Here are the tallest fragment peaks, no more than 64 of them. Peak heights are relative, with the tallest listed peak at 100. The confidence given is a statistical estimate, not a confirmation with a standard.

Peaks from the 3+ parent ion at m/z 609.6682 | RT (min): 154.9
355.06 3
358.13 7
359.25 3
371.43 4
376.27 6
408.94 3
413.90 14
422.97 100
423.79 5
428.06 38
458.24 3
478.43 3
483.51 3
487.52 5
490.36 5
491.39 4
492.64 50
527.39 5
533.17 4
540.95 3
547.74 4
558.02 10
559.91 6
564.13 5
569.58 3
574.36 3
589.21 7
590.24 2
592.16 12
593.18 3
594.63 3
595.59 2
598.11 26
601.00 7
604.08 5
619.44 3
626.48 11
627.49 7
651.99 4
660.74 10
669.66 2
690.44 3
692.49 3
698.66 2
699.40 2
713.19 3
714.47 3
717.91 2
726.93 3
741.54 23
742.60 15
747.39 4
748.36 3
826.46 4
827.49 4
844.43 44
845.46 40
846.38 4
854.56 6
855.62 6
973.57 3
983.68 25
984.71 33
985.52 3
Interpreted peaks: 458.24 -> y4; 589.21 -> y5 +M; 690.44 -> y6 +T; 747.39 -> y7 +G; 844.43 -> y8 +P; 422.97 -> y8^2+; 527.39 -> b3 +[TMT6plex]-AIL; 626.48 -> b4 +V; 741.54 -> b5 +D; 854.56 -> b6 +L; 428.06 -> b6^2+; 983.68 -> b7 +E; 492.64 -> b7^2+; 413.90 -> y8-H2O^2+; 590.24 -> y5 M+1
Best hit: [TMT6plex]-AILVDLEPGTMDS[Dehydrated]VR [0.60]; or [TMT6plex]-AILVDLEPGTMD[Dehydrated]SVR [0.20]
These differ only in where the modification sits.
Precursor neutral mass: 1825.983 Da

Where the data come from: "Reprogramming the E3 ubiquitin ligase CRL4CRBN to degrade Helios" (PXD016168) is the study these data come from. The sample originates from Homo sapiens. Sample details: run type: fraction series; strain: Jurkat; material: cells; health: T-cell acute lymphoblastic leukemia cell line; time: 4 hours; tmt channels: vehicle (DMSO) x3, ALV1 1 µM, ALV2 1 µM; fraction: 17. Proteins were digested with trypsin. Acquisition details: instrument Orbitrap Fusion Lumos, fragmentation CID. Low-resolution MS/MS; allow 0.5 m/z on fragment masses.